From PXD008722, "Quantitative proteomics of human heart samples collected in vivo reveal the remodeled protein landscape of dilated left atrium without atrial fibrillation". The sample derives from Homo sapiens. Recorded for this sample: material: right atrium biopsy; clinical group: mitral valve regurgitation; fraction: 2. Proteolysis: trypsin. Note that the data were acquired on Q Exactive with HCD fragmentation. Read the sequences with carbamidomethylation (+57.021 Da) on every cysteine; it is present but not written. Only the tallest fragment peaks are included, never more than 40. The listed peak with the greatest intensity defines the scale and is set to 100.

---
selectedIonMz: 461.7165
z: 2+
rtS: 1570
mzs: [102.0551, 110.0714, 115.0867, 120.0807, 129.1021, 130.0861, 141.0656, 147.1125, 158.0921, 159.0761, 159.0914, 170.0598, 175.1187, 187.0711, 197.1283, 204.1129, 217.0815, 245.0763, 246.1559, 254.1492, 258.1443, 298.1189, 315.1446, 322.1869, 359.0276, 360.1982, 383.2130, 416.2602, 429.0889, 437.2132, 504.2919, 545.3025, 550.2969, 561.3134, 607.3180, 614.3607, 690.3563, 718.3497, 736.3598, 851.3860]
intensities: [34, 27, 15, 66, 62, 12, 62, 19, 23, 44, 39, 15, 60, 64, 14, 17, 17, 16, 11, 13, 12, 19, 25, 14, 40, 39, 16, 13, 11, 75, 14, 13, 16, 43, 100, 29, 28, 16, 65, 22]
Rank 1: ADEGIS[+27.9949]FR
How sure: 90%
Other contenders: none in contention
Modified residues: formylation on S6 | Molecular formula: C39H59N11O15 | Calculated mass: 921.4192 Da | Matched intensity: 51% | Backbone bonds with an ion: 7 of 7 | Protein match: Peroxiredoxin-1 (PRDX1, Q06830) | Position in protein: 121-128 | Precursor neutral mass: 921.418 Da | Order not fixed by the main ion series: none
Fragment annotation: imm(E) 102.0551; imm(F) 120.0807; y1-NH3 158.0921; a2 159.0761; y1 175.1187; b2 187.0711; int DE-CO 217.0815; int DE 245.0763; y2 322.1869; y3 437.2132; y4 550.2969; y5 607.3180; y6-H2O 718.3497; y6 736.3598; y7 851.3860